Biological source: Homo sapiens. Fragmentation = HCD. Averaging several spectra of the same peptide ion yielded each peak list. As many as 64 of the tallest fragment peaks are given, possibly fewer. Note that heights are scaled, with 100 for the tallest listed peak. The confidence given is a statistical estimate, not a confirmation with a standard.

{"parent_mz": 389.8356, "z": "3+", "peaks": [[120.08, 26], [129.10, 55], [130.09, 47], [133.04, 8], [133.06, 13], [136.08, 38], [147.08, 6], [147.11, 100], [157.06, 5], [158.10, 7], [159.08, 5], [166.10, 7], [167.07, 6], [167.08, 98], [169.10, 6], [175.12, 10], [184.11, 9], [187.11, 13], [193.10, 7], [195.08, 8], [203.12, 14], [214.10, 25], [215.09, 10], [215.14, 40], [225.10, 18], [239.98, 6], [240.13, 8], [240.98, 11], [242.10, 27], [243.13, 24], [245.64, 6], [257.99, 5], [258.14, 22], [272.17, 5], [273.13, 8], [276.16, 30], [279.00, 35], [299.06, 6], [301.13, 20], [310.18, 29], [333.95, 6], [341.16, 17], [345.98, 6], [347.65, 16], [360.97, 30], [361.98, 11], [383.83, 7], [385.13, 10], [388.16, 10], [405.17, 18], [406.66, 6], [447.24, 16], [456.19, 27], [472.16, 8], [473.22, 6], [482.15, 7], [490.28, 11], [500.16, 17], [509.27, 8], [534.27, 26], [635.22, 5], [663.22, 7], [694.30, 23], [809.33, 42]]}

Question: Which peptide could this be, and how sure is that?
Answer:
  QMVDC(+57.02)SHYK - confident

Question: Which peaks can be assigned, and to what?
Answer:
  147.11 y(1)
  129.10 y(1)-18
  130.09 y(1)-17
  809.33 y(6)
  136.08 imm. Y
  310.18 y(2)
  242.10 b(2)-18
  456.19 b(4)-18
  534.27 y(4)
  694.30 y(5)
  405.17 y(6)^2
  500.16 int DC(+57.02)SH
  341.16 b(3)-18
  447.24 y(3)
  347.65 y(5)^2
  388.16 int SHY
  385.13 int C(+57.02)SH
  133.04 imm. C(cam)
  383.83 precursor-18^3
  147.08 y(2)-17^2

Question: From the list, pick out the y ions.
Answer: y1, y2, y3, y4, y5 and y6.

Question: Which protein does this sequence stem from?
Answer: Serine protease inhibitor Kazal-type 9 (SPINK9, Q5DT21), residues 28 to 36.